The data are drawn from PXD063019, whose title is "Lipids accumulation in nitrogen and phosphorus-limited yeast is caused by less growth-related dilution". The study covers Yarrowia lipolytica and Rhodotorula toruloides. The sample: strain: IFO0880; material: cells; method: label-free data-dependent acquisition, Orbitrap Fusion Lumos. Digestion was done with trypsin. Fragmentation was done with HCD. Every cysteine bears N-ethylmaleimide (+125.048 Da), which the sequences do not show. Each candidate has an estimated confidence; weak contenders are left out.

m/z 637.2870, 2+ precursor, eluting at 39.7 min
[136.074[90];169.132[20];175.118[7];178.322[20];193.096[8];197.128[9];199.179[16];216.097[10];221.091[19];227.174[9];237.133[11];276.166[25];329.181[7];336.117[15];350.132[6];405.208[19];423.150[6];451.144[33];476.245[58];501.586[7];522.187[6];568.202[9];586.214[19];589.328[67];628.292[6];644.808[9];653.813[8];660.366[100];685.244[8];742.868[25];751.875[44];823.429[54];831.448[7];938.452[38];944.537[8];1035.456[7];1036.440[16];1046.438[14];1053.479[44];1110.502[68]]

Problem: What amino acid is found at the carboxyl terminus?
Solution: R = arginine.

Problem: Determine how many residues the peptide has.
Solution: The peptide has 11 residues.

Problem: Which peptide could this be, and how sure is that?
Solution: YGDDYALAETR
P(correct): 99%
Other contenders: nothing close

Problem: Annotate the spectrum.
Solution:
m/z 136.074: imm(Y)
m/z 175.118: y1
m/z 193.096: a2
m/z 221.091: b2
m/z 276.166: y2
m/z 336.117: b3
m/z 350.132: int. DYA
m/z 405.208: y3
m/z 423.150: a4
m/z 451.144: b4
m/z 476.245: y4
m/z 589.328: y5
m/z 660.366: y6
m/z 685.244: b6
m/z 823.429: y7
m/z 938.452: y8
m/z 1053.479: y9
m/z 1110.502: y10

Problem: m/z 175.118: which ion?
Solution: Ion y1 is the peak at m/z 175.118: the last residue (R), charge 1+.

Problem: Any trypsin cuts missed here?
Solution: Count: 0.